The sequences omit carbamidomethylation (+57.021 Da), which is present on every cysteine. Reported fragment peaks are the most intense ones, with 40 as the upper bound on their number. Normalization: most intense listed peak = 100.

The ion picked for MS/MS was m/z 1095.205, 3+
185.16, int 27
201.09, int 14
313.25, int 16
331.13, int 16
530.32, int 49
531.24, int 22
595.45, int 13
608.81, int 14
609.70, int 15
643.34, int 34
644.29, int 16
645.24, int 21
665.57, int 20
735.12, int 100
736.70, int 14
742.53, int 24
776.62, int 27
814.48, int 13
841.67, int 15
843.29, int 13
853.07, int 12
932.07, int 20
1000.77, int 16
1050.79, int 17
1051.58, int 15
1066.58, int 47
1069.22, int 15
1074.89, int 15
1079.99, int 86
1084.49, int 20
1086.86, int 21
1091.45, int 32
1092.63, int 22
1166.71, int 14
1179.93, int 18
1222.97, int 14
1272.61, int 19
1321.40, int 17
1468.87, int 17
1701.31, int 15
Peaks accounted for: 595.45 (y4); 1066.58 (y9); 1000.77 (y17++); 1050.79 (y18++); 1079.99 (y19++); 1321.40 (y24++); 331.13 (b3); 530.32 (b5); 643.34 (b6); 742.53 (b7); 1166.71 (b12-NH3); 531.24 (b5 M+1); 644.29 (b6 M+1)
Best match: [Carbamyl]-GETQALVVATLGTGEDEQFIDALEGTYKER [35%]
Observed mass: 3282.593 Da

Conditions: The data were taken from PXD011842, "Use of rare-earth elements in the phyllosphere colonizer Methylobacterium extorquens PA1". The sample was sourced from Methylorubrum extorquens PA1. Conditions of this sample: strain: PA1; material: bacterial cells. The protease used was trypsin. Instrument used: Orbitrap Fusion. Fragmentation used: HCD. The fragment scans are low resolution (about ±0.5 m/z).